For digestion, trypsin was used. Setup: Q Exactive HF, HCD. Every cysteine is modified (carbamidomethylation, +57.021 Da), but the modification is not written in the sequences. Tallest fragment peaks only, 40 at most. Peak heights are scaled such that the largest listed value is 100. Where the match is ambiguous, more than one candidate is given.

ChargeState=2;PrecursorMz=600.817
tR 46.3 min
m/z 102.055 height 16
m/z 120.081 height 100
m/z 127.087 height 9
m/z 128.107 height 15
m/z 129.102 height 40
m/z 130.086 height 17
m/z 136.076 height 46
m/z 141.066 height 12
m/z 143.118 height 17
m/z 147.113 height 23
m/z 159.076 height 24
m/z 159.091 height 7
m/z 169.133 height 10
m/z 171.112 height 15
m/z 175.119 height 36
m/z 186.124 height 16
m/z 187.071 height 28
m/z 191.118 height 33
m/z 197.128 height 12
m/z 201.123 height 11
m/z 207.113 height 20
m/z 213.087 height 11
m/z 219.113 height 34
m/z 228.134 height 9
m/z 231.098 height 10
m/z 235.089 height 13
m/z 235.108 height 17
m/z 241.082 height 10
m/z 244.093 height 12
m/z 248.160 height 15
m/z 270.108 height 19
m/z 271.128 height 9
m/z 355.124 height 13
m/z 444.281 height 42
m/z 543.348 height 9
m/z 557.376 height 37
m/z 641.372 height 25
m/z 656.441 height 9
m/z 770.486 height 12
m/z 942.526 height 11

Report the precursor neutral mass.
Multiplying (m/z − 1.00728) by 2 gives a neutral mass of 1199.619 Da.

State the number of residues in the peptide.
Residue count: 10.

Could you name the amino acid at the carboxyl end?
K, lysine.

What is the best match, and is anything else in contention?
EENVWVPVTK - very strong

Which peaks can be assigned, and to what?
a1	102.06
y1-H2O	129.10
y1-NH3	130.09
y1	147.11
imm W	159.09
a2	231.10
b2-H2O	241.08
y2	248.16
b3-H2O	355.12
y4	444.28
y5	543.35

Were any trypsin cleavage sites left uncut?
It has none.

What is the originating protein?
Small ribosomal subunit protein uS5 (PTTT1_LOCUS50395, A0A8J9TYP1), residues 41 to 50.

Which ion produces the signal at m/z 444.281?
Ion: y4. m/z: 444.281. Corresponds to the last 4 residues (PVTK), charge 1+.

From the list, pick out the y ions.
y1, y2, y4 and y5.